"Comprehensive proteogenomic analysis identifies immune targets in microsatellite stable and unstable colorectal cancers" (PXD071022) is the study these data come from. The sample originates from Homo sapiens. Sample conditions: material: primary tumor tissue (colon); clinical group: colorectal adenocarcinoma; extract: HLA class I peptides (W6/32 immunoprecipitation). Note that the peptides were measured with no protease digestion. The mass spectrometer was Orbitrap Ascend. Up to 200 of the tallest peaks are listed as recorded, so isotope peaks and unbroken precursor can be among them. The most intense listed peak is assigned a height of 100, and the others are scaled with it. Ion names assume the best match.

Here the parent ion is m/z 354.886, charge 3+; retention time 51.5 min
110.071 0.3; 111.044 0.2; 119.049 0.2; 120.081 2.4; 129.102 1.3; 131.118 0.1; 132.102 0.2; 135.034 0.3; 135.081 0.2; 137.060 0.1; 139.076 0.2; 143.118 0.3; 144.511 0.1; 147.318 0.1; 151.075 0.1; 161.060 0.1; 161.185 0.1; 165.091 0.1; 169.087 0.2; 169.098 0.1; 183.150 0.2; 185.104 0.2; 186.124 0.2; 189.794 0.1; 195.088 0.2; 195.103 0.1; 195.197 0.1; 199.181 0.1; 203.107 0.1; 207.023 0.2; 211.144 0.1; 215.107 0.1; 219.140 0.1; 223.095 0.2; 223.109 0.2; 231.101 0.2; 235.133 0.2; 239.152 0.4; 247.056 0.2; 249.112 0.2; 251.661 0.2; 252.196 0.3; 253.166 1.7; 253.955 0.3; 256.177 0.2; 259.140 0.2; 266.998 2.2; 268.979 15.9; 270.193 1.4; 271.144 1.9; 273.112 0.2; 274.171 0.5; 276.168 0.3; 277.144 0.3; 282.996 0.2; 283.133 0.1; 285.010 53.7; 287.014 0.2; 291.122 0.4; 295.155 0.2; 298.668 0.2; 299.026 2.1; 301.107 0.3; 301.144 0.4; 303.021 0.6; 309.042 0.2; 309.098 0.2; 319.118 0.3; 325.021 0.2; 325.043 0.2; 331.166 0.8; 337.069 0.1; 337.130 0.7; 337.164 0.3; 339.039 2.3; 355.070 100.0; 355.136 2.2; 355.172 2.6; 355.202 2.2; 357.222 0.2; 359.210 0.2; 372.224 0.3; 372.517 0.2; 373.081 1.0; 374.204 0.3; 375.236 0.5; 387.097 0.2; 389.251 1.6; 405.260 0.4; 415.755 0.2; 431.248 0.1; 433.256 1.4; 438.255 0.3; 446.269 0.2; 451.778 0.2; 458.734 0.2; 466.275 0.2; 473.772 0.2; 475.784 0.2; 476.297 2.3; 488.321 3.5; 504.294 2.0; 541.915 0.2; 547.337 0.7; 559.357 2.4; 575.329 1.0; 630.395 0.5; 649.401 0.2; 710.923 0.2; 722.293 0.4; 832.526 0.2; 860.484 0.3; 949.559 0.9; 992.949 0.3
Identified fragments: 132.102 (y1); 186.124 (y3-H2O^2+); 253.166 (b2-NH3); 270.193 (b2); 372.224 (y3-NH3); 389.251 (y3); 405.260 (a3); 415.755 (b7^2+); 433.256 (b3); 466.275 (b8^2+); 476.297 (a4); 488.321 (y4); 504.294 (b4); 547.337 (a5); 559.357 (y5); 575.329 (b5); 630.395 (y6); 949.559 (y8)
Peptide: LRYAAVRTL, 99%
Molecular formula: C48H83N15O12
Calculated mass: 1061.6346 Da
Bond coverage: 8 of 8
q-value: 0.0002
Neutral mass: 1061.636 Da
Order not shown by the fragments: none